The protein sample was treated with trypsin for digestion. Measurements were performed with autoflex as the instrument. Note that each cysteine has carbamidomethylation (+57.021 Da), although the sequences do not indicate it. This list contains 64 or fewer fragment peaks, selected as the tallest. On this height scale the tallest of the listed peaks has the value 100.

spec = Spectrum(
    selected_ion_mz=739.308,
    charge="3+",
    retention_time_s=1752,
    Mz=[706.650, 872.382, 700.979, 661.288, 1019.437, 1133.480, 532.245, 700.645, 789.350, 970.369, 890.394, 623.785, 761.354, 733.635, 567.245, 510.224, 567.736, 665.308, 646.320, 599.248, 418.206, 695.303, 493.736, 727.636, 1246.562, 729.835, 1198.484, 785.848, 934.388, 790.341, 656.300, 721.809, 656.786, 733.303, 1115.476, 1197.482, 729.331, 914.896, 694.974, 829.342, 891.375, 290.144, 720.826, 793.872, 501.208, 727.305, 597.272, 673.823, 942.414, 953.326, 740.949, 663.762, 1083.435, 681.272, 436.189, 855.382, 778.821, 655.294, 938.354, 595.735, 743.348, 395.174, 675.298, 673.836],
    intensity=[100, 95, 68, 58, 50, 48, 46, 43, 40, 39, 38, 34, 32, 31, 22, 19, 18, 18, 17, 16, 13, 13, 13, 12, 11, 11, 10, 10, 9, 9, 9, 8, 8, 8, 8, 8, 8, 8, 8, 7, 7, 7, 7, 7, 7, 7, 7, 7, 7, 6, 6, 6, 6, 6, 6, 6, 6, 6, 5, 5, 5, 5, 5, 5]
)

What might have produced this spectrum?
1) HPNSPLDEENLT(ph)QENQDR - 99%

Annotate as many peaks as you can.
y2+ 290.144
y3+ 418.206
y4+ 532.245
y5+ 661.288
y6+ 789.350
y6++ 395.174
y7+ 970.369
y8+ 1083.435
y9+ 1197.482
y9++ 599.248
y10++ 663.762
y15++ 934.388
b4+ 436.189
b6+ 646.320
b7+ 761.354
b8+ 890.394
b9+ 1019.437
b9++ 510.224
b10+ 1133.480
b10++ 567.245
b11+ 1246.562
b11++ 623.785
y7-NH3+ 953.326
y16-H3PO4++ 942.414
b7-H2O+ 743.348
b8-H2O+ 872.382
b9-H2O++ 501.208
b10-H2O+ 1115.476
b12-H3PO4++ 665.308
b13-H3PO4++ 729.331
b16-H3PO4++ 914.896
parent-H3PO4+++ 706.650
parent-H2O+++ 733.303
parent-NH3+++ 733.635
b13-H3PO4++ isotope 729.835
y9+ isotope 1198.484

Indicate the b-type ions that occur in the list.
b4, b6, b7, b8, b9, b10 and b11.